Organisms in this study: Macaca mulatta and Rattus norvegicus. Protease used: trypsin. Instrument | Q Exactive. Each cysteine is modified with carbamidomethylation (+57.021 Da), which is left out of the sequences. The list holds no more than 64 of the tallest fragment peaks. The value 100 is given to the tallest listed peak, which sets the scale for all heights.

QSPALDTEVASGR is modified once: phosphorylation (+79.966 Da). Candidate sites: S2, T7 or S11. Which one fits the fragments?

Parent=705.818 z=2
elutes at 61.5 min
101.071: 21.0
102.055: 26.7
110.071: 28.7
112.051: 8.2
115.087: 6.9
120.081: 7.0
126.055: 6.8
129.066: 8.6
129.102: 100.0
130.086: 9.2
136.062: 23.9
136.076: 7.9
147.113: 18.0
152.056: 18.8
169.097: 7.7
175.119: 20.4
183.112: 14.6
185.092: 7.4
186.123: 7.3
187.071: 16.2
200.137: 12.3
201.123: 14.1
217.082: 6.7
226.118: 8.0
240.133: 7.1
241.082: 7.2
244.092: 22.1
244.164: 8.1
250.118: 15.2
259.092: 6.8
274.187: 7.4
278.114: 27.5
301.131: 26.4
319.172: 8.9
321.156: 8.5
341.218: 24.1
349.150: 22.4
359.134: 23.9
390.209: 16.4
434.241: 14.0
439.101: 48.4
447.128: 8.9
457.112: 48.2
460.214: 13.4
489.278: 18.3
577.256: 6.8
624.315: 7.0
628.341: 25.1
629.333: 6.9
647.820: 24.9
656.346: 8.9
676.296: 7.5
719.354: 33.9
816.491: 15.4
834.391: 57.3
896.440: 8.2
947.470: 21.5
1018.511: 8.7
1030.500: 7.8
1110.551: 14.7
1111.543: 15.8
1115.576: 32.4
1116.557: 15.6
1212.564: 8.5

The modification lies on S2, hence QS[+79.9663]PALDTEVASGR. Compatible with y7 at 719.354, y8 at 834.391 and y11 at 1115.576: S2. Not compatible: T7. Placement on S2 fits y7 at 719.354, y8 at 834.391 and y11 at 1115.576; placement on S11 does not.

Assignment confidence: 99%
Peak labels:
* 101.071 = a1
* 102.055 = imm. E
* 175.119 = y1
* 319.172 = y3
* 390.209 = y4
* 447.128 = b4-NH3
* 489.278 = y5
* 719.354 = y7
* 834.391 = y8
* 947.470 = y9
* 1018.511 = y10
* 1115.576 = y11